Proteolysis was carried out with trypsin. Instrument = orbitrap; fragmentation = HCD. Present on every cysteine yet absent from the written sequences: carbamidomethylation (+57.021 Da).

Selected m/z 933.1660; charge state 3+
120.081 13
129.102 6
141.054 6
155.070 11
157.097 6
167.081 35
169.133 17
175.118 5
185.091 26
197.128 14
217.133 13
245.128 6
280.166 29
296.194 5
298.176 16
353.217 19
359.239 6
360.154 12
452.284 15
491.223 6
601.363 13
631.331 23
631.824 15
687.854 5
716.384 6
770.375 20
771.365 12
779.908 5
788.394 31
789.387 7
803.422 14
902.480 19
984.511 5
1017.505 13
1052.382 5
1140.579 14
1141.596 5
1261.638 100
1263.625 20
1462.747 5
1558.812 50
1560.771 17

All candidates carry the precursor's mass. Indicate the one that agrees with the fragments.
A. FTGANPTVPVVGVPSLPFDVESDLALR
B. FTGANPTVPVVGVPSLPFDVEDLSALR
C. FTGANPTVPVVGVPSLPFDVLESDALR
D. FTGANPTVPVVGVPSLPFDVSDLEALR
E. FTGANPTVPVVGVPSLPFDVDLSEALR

Option D: FTGANPTVPVVGVPSLPFDVSDLEALR. Matched fragment ions of the b and y series: 13 for A, 13 for B, 13 for C, 15 for D and 13 for E.

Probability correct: 0.99
Peaks accounted for:
Imm-F: 120.08
internal-VG-CO: 129.10
internal-VG: 157.10
internal-PS-H2O: 167.08
internal-VP-CO: 169.13
y1+: 175.12
internal-PS: 185.09
internal-VP: 197.13
internal-PF-CO: 217.13
internal-PF: 245.13
internal-PTV-H2O: 280.17
internal-VPV: 296.19
internal-PTV: 298.18
internal-PVVG: 353.22
y3+: 359.24
internal-PFD: 360.15
internal-PVVGV: 452.28
b5+: 491.22
y5+: 601.36
y11++: 631.33
y12++: 687.85
y6+: 716.38
b8-H2O+: 770.38
b8-NH3+: 771.37
y14++: 779.91
b8+: 788.39
y7+: 803.42
y8+: 902.48
b10+: 984.51
y9+: 1017.51
y11+: 1261.64
y14+: 1558.81